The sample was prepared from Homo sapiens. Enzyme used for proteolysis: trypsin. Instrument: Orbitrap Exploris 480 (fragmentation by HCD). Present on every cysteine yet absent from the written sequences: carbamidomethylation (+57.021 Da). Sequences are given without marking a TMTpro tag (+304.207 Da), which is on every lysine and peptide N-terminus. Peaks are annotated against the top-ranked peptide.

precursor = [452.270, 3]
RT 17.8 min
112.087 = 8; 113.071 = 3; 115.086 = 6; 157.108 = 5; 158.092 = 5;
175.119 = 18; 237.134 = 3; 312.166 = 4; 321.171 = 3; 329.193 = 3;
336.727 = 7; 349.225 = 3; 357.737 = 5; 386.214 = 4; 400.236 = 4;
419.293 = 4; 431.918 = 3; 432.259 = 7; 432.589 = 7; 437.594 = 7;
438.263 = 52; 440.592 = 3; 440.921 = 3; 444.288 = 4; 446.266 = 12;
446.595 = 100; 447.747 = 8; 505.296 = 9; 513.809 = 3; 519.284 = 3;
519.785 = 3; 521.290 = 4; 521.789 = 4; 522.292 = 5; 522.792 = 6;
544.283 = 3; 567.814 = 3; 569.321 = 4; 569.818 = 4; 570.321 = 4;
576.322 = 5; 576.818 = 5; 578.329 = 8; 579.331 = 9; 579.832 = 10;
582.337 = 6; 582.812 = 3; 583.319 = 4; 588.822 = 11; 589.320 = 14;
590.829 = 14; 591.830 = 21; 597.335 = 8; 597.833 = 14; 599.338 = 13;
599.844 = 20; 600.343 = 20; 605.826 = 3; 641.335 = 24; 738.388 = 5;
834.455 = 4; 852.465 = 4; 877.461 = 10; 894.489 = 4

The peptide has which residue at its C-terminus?
Arginine, i.e. R.

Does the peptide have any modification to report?
None to report.

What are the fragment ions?
112.087 R-NH3 immonium, 157.108 y1-H2O+, 158.092 y1-NH3+, 175.119 y1+, 312.166 y3-NH3+, 321.171 y7++, 329.193 y3+, 349.225 b3-NH3++, 357.737 b3++, 386.214 y4+, 446.266 parent-H2O+++, 446.595 parent-NH3+++, 447.747 y9++, 505.296 b7-NH3++, 513.809 b7++, 544.283 y6+, 582.337 b9-NH3++, 641.335 y7+, 877.461 y9-NH3+, 894.489 y9+

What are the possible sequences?
* RPRPGTGPGR [confident, 99%]